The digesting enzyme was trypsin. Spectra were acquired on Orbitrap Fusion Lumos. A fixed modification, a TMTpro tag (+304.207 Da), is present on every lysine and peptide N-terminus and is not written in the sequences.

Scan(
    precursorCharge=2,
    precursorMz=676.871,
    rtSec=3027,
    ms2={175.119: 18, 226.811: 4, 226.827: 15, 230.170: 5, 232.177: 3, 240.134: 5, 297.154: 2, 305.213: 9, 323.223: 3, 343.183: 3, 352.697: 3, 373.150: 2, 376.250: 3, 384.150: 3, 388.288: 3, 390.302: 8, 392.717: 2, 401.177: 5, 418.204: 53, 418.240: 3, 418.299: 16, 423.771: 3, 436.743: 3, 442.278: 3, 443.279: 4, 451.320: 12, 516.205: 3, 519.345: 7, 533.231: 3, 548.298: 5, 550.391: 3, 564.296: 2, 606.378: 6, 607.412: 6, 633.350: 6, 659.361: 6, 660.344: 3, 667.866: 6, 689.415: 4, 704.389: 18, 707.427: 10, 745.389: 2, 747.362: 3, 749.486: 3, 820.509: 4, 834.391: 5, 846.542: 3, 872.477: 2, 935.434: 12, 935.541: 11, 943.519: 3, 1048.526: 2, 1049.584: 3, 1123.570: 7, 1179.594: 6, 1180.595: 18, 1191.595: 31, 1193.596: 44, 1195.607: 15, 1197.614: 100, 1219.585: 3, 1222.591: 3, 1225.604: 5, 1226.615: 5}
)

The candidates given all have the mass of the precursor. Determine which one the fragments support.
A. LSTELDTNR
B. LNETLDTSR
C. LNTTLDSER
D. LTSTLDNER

Choice D (LTSTLDNER). Matches (b and y ions) = 5 for A, 3 for B, 4 for C and 13 for D.

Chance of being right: 99%
Peak annotations: y1 at 175.119, cleaved tag at 305.213, a1 at 390.302, y3-NH3 at 401.177, y3 at 418.204, b1 at 418.299, y4-NH3 at 516.205, b2 at 519.345, y4 at 533.231, b3 at 606.378, prec-H2O²⁺ at 667.866, b4-H2O at 689.415, b4 at 707.427, y6 at 747.362, b5 at 820.509, y7 at 834.391, y8 at 935.434, b6 at 935.541, b7 at 1049.584
Likely co-fragmented peptide: QEAAPAAAPAPAAGVK [z=3] - y1 at 451.320, y2 at 550.391, y3 at 607.412, b3 at 633.350, b4 at 704.389, y5 at 749.486, b6 at 872.477, b7 at 943.519